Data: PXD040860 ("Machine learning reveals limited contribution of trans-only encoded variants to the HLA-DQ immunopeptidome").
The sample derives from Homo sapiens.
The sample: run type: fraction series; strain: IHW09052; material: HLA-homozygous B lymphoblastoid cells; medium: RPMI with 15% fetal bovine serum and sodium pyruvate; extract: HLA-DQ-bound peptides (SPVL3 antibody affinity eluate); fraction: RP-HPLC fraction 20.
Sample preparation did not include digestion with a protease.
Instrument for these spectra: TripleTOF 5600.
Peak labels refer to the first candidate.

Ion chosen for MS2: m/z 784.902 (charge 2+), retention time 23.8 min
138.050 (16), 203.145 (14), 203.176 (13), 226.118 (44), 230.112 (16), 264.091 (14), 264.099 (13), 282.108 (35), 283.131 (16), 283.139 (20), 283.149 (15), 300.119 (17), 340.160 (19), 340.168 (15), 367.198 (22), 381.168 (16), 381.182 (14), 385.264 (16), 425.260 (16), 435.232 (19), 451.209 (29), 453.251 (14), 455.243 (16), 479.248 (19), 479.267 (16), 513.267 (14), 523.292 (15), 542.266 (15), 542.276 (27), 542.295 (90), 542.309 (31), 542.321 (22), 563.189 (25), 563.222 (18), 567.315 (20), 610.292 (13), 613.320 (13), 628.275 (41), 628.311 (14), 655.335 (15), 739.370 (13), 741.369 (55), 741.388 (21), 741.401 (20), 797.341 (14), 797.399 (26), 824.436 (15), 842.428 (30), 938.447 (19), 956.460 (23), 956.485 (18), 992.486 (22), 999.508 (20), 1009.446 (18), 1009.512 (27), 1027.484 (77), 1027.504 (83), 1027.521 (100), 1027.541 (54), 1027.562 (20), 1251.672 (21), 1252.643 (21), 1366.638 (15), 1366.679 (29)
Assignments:
y6: 542.30
b10: 1027.50
b7: 741.37
b3-H2O: 282.11
b8: 842.43
b14: 1366.68
b10-H2O: 1009.51
b9: 956.46
y13-NH3: 1252.64
y13-H2O: 1251.67
a10: 999.51
int(NAP): 283.14
int(PQGG): 340.16
b9-H2O: 938.45
b3: 300.12
b4-H2O: 381.18
int(PSVTQ): 513.27
y7: 613.32
b6-H2O: 610.29
ID: DPSVTQLTNAPQGGLA (prob. 90%)
Formula: C66H109N19O25
Theoretical neutral mass: 1567.7842 Da
Share of listed intensity explained: 35%
Cleavages seen: 6 of 15
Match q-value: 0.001
Source protein: Secretory carrier-associated membrane protein 2 (SCAMP2, O15127)
Protein's organism: Homo sapiens